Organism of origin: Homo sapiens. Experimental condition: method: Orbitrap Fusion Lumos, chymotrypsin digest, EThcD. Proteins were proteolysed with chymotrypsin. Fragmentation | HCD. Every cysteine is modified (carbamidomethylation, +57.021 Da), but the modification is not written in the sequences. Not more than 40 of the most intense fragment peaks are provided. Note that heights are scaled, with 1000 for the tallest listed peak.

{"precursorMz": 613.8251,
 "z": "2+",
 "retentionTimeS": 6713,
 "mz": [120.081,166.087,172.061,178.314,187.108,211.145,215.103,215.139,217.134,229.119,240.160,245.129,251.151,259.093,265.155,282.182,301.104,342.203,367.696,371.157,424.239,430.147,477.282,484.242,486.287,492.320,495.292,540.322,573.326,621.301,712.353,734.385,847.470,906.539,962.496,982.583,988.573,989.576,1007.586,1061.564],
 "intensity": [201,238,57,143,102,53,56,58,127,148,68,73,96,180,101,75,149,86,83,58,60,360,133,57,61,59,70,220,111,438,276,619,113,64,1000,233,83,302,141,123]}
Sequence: HLPSGEILDVF
Certainty: 99%
Alternatives: n/a
Elemental formula: C57H87N13O17
Calculated monoisotopic mass: 1225.6343 Da
Error: +1.1 ppm
Explained intensity: 54%
Cleavages seen: 6 of 10
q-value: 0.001
Protein match: Cytoplasmic aconitate hydratase (ACO1, P21399)
Protein positions: 743-753
Cleavage: one end was not made by the enzyme
Peak assignments: y1 at 166.087; y2 at 265.155; b2 at 251.151; b6 at 621.301; b7 at 734.385; b7(2+) at 367.696; b8 at 847.470; b8(2+) at 424.239; b9 at 962.496; b10 at 1061.564; DV-CO internal at 187.108; LP internal at 211.145; DV internal at 215.103; LD internal at 229.119; ILD internal at 342.203; PSGE internal at 371.157; PSGEI internal at 484.242; immonium F at 120.081